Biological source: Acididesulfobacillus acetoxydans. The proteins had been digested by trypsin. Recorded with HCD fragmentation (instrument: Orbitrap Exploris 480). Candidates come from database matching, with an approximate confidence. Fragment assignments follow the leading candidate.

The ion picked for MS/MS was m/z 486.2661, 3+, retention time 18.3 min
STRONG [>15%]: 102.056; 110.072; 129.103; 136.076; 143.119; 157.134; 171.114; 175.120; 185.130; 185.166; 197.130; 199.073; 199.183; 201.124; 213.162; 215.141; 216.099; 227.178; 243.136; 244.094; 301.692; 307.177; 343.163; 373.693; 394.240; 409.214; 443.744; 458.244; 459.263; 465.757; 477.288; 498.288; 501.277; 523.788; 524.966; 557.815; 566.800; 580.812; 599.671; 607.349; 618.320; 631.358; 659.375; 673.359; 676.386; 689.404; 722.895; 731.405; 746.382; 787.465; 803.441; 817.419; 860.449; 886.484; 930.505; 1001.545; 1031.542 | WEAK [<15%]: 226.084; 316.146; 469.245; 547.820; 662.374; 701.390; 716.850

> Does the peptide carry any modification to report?
No.

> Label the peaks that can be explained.
102.056: immonium E
175.120: y1
216.099: a2
226.084: b2-H2O
244.094: b2
307.177: y5-H2O(2+)
343.163: b3
373.693: y6(2+)
409.214: y7(2+)
465.757: y8(2+)
501.277: y9(2+)
557.815: y10(2+)
607.349: y11(2+)
631.358: y5
746.382: y6
817.419: y7
930.505: y8
1001.545: y9

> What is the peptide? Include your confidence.
NEVLALADEQAKR, 99%

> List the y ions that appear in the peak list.
y1, y5, y6, y7, y8, y9, y10 and y11.

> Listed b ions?
b2 and b3.

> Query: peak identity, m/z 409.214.
The identity of the m/z 409.214 peak is y7(2+): the last 7 residues (ADEQAKR), charge 2+.

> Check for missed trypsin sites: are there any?
Cleavage did not occur after K12; the total is 1.